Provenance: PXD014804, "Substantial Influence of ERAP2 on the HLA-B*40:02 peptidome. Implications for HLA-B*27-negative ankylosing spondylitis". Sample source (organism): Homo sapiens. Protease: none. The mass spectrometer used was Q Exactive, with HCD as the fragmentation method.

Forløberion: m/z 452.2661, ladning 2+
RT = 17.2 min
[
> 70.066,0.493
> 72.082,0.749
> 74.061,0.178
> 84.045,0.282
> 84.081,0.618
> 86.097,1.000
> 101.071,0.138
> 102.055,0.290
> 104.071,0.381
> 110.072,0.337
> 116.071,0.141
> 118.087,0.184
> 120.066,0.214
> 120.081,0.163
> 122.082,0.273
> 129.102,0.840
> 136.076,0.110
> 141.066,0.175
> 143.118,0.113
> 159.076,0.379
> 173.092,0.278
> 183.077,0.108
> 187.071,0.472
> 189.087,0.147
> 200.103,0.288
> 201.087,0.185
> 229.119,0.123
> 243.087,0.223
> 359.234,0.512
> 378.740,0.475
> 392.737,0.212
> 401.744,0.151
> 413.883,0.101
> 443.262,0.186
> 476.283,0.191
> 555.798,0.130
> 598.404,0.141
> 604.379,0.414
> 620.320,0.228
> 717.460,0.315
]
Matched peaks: 120.066 = y1+ +T; 476.283 = y4+ +RTV; 604.379 = y5+ +K; 717.460 = y6+ +I; 359.234 = y6++; 187.071 = b2+ +GE; 392.737 = b7++; 102.055 = y1-H2O+; 159.076 = a2+; 443.262 = p-H2O++; 72.082 = imm V; 74.061 = imm T; 84.045 = imm E-H2O; 84.081 = imm K-NH3; 86.097 = imm L/I
Proposed sequence: GEIKRTVT, probability 0.60 or ADIKTVRT, probability 0.35
The fragments do not clearly separate these candidates.
Measured neutral mass: 902.518 Da